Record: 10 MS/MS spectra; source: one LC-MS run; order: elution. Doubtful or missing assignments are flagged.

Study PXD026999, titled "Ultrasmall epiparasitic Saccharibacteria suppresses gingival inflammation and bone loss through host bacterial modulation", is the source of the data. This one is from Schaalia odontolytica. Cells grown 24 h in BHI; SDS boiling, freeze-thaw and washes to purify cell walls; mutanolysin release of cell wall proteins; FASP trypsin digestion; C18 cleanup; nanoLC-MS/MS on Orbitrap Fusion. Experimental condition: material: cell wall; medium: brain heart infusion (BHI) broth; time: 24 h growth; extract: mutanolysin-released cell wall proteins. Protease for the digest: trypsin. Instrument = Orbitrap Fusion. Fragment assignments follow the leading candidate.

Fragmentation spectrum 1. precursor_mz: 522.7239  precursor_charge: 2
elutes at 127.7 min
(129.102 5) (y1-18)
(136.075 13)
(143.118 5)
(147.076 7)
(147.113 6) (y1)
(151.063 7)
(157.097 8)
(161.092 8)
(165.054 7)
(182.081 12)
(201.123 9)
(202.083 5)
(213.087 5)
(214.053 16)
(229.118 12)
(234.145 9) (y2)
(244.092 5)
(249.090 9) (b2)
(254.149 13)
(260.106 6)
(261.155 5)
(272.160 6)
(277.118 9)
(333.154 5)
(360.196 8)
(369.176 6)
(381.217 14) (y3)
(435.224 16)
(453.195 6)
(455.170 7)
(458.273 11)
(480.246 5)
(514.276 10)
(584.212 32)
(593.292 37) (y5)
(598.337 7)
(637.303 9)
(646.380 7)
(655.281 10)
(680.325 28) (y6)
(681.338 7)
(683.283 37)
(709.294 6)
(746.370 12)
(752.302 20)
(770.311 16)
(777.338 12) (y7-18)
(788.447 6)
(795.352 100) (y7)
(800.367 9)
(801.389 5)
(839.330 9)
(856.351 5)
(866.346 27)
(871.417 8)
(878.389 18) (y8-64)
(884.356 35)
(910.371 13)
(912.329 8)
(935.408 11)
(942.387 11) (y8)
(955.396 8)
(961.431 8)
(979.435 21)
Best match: TM[Oxidation]DSPDFSK with an M+1 precursor
Confidence: very strong, 99%
Close rivals: -
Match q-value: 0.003
Stretches of unproven order: P5-D6

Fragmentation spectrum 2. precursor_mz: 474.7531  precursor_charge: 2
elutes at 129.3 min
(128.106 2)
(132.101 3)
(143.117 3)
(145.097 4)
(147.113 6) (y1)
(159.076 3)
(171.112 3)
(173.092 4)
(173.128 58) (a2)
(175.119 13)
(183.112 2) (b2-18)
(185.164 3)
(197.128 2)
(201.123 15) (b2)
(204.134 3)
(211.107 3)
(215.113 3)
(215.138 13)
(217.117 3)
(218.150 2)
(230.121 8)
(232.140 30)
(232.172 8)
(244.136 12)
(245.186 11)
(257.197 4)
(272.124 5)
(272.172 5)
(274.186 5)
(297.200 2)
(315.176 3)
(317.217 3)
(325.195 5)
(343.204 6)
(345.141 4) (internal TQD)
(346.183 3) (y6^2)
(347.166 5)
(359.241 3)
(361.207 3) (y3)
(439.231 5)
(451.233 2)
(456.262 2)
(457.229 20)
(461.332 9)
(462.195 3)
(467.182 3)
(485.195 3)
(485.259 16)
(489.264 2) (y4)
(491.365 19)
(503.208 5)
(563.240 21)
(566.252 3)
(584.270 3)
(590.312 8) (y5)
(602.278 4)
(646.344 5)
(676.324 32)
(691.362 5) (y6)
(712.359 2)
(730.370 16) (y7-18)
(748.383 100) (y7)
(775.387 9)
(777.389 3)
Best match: SIGTTQDVK
Confidence: very strong, 99%
Close rivals: -
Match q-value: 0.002
Stretches of unproven order: S1-I2, D7-V8

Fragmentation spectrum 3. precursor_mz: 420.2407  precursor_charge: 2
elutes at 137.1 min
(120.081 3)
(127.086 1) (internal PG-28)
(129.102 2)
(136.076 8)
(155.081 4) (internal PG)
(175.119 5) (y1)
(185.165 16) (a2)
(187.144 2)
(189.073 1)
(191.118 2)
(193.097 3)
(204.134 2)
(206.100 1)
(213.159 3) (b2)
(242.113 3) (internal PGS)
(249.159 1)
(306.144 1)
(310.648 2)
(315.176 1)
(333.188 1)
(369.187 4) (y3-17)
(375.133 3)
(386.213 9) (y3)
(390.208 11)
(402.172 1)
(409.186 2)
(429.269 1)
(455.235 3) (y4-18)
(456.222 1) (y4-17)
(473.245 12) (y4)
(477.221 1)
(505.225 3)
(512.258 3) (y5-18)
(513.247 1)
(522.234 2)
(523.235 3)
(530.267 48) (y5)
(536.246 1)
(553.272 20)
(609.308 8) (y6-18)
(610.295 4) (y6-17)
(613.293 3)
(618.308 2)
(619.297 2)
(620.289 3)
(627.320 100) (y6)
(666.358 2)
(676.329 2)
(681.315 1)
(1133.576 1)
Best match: VLPGSPNR
Confidence: very strong, 99%
Close rivals: -
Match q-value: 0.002
Stretches of unproven order: V1-L2, P6-N7

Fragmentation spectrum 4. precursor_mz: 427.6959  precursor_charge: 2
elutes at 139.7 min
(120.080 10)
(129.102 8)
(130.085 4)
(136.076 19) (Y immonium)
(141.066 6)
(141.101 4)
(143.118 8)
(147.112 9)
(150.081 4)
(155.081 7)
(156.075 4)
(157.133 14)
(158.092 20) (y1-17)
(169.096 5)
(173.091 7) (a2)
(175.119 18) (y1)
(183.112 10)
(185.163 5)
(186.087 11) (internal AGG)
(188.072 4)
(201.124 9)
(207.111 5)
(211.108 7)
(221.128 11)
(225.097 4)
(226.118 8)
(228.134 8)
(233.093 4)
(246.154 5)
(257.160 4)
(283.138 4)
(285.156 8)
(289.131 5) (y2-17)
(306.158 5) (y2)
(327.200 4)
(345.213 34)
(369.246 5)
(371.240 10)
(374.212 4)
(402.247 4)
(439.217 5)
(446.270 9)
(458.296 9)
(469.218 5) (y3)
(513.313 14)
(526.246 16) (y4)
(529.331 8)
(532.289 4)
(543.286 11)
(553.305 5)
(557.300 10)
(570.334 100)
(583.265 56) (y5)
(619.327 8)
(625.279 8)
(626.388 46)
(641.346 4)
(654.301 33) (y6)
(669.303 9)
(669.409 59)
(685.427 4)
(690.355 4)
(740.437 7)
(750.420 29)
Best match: EAAGGYMR
Confidence: very strong, 99%
Close rivals: -
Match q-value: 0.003
Organism: Schaalia odontolytica
Stretches of unproven order: E1-A2

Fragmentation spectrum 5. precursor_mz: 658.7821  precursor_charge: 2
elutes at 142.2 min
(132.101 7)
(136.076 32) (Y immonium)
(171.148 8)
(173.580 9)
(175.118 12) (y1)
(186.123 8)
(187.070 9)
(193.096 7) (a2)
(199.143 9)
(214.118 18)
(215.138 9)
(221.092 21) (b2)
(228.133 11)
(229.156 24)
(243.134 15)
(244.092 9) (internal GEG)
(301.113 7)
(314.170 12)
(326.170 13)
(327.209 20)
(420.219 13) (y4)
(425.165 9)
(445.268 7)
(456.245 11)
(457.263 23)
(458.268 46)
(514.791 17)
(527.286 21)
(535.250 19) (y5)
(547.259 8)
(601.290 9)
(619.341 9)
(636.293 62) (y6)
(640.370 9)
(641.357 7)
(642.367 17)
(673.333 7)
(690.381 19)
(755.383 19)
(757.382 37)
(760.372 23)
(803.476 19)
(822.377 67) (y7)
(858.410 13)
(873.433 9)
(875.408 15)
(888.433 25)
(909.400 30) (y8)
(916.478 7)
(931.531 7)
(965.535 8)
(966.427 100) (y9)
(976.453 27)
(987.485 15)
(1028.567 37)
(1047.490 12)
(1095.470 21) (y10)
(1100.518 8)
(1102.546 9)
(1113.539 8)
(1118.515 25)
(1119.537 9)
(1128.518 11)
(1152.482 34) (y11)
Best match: YGEGSWTDSTGR with an M+1 precursor
Confidence: very strong, 99%
Close rivals: -
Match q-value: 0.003
Organism: Schaalia odontolytica
Stretches of unproven order: S9-G11

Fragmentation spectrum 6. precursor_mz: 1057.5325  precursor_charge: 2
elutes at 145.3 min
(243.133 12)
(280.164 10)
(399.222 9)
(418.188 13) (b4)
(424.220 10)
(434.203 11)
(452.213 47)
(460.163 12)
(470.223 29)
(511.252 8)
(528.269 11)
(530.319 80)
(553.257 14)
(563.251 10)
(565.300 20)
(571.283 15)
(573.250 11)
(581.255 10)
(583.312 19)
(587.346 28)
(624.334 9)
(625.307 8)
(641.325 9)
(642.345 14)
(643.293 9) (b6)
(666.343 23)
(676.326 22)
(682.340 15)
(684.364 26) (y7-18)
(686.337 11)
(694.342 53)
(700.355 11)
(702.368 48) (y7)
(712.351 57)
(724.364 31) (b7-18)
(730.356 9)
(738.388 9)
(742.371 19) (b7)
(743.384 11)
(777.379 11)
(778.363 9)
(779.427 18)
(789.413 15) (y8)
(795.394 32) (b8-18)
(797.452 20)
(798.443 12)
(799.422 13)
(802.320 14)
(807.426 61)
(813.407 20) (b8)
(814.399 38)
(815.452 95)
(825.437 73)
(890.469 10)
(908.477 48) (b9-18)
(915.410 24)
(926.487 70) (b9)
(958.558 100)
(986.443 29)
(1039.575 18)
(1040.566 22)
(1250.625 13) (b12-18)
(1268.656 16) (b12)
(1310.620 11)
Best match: TTNTPQVAINDIGSEADLIAA
Confidence: strong, 90%
Close rivals: -
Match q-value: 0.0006
Stretches of unproven order: T1-T4, P5-Q6, N10-I12, E15-A21

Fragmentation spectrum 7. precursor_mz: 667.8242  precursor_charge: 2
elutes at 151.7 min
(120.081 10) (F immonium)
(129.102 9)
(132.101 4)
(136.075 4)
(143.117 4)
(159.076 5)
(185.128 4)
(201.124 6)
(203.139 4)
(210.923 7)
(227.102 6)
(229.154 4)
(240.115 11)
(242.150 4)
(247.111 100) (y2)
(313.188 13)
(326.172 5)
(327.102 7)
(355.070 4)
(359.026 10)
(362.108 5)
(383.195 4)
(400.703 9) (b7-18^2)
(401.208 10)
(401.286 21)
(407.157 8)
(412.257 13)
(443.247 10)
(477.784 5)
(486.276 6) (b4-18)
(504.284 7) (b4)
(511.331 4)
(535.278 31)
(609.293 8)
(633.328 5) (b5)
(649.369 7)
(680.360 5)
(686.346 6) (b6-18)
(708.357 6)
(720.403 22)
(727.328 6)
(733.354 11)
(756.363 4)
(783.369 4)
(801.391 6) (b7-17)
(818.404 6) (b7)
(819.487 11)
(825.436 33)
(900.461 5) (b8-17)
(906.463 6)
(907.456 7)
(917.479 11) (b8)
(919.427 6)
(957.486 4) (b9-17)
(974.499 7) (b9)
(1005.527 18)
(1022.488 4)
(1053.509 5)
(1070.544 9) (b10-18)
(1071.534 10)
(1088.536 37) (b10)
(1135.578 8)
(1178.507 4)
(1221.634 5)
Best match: EFKVEANVGNPM
Confidence: very strong, 99%
Close rivals: -
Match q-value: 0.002
Organism: Schaalia odontolytica
Stretches of unproven order: E1-V4, A6-N7, P11-M12

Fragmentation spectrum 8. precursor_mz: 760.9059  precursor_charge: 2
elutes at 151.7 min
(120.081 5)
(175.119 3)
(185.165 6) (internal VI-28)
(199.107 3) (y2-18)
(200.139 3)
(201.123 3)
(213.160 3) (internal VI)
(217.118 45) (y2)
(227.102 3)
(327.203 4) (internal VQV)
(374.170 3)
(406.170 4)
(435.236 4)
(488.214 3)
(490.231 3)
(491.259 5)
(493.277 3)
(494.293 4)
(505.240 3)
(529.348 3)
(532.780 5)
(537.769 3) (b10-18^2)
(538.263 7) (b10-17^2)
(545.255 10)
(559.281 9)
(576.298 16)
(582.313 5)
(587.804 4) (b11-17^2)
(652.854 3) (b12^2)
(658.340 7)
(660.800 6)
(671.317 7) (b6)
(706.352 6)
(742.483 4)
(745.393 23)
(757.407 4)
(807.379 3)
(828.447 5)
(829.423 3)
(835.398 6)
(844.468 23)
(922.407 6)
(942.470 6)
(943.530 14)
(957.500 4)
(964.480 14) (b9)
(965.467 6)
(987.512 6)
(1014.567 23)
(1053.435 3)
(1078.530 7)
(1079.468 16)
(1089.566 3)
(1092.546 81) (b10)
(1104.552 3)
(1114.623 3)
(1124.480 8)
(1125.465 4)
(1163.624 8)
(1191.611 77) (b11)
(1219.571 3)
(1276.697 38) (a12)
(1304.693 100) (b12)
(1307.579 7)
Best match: LGDDNRPPVQVIPT
Confidence: weak, 55%
Close rivals: -

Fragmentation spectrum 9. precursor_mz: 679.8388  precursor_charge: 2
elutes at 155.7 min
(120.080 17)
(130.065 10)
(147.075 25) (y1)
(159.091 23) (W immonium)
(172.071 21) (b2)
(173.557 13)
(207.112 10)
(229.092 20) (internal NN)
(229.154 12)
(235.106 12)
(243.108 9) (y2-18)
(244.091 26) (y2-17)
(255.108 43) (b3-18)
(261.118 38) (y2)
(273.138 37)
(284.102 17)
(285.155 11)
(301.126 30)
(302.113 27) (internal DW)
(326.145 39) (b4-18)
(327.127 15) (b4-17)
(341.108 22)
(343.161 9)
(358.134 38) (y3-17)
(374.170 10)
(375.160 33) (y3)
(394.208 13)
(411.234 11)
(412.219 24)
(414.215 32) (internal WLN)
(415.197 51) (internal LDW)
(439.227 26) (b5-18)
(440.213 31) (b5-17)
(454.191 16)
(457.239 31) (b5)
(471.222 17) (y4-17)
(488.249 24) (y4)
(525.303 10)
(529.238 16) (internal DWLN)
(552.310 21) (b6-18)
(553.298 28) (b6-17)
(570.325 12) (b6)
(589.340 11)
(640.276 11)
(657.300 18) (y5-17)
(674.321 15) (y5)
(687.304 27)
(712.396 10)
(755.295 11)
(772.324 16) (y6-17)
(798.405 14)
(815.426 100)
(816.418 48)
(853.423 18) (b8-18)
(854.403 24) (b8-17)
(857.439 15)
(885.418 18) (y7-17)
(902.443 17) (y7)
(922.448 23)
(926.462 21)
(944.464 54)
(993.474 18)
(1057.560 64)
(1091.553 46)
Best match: GNTALLDWLNNQ
Confidence: very strong, 99%
Close rivals: -
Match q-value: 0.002
Stretches of unproven order: G1-N2, T3-L5

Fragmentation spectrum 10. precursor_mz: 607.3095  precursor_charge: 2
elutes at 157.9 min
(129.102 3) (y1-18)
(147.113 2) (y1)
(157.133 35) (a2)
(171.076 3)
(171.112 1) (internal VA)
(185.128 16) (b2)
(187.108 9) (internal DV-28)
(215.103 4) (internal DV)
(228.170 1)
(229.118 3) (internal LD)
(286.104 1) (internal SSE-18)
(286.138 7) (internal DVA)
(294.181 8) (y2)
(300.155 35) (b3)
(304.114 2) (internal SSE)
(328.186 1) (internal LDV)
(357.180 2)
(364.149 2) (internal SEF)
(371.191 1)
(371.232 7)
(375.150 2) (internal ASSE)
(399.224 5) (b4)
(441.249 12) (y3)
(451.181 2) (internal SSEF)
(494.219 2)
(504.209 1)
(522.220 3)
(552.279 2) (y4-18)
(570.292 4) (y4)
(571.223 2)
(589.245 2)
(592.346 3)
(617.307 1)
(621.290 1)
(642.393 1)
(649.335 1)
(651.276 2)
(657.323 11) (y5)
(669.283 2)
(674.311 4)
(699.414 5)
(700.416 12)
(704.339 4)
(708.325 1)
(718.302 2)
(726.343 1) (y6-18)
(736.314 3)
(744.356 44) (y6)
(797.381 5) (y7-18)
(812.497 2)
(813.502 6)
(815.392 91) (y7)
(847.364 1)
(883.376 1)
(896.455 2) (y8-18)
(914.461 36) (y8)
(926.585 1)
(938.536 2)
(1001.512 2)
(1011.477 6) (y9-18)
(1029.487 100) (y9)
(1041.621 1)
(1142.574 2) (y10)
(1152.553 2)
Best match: ALDVASSEFFK
Confidence: very strong, 99%
Close rivals: -
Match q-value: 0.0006
Organism: Schaalia odontolytica
Stretches of unproven order: none